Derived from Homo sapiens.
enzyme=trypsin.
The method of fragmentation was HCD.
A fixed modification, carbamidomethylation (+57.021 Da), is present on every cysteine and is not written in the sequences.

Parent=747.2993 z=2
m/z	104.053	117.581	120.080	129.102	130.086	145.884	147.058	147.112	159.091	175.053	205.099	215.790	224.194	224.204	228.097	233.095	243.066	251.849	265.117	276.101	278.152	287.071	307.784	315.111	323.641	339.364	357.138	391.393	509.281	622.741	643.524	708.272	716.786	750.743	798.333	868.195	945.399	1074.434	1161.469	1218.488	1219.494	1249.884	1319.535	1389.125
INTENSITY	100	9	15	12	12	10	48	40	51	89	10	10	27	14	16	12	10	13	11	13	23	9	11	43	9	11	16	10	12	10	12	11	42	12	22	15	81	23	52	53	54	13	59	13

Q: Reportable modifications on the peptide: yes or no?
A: Yes, specifically carbamylation on the N-terminus.

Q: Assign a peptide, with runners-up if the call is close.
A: [Carbamyl]-MTGSEFDFEEMK
Probability correct: 0.99
Other contenders: none

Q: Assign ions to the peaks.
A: imm. M (104.05), imm. F (120.08), y1-H2O (129.10), y1-NH3 (130.09), a1 (147.06), y1 (147.11), b1 (175.05), b2 (276.10), y2 (278.15), b3-H2O (315.11), y6 (798.33), y7 (945.40), y8 (1074.43), y9 (1161.47), y10 (1218.49), y10 M+1 (1219.49), y11 (1319.54)

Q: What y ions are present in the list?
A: y1, y2, y6, y7, y8, y9, y10 and y11.